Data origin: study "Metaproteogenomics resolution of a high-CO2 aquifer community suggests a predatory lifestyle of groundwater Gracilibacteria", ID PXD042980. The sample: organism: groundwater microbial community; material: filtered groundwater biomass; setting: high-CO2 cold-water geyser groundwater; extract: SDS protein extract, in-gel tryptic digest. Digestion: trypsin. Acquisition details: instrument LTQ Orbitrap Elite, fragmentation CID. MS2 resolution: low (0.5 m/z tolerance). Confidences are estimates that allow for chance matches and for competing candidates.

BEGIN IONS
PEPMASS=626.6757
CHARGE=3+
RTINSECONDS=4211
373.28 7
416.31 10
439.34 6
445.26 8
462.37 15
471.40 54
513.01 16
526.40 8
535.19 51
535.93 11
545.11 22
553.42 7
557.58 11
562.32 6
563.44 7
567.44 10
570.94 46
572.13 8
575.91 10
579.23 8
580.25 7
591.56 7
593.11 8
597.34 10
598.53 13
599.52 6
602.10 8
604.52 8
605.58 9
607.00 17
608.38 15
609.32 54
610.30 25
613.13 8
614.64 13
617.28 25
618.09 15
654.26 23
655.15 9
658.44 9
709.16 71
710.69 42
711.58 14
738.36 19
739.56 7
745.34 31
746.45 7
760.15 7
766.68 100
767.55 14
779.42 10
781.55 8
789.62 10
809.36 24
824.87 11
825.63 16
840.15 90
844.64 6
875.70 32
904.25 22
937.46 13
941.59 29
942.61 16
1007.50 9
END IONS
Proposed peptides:
  AGAFDYLAKPVSLEQLR 0.99
Modifications: none; Elemental formula: C86H136N22O25; Matched intensity: 57%; Bond coverage: 13 of 16; Measured neutral mass: 1877.005 Da; Residues the ladder does not order: Y6-L7, Q15-R17
Assignments:
m/z 373.28: y6++
m/z 416.31: y3
m/z 462.37: b5 or y8-H2O++
m/z 471.40: y8++
m/z 526.40: y9-H2O++
m/z 535.19: y9++
m/z 545.11: y4
m/z 567.44: b11++
m/z 570.94: y10++
m/z 658.44: y5
m/z 709.16: y12++
m/z 738.36: b7
m/z 739.56: b7 iso1
m/z 745.34: y6
m/z 746.45: y6 iso1
m/z 766.68: y13++
m/z 809.36: b8
m/z 840.15: y14++
m/z 844.64: y7
m/z 875.70: y15++
m/z 904.25: y16++
m/z 937.46: b9
m/z 941.59: y8
m/z 942.61: y8 iso1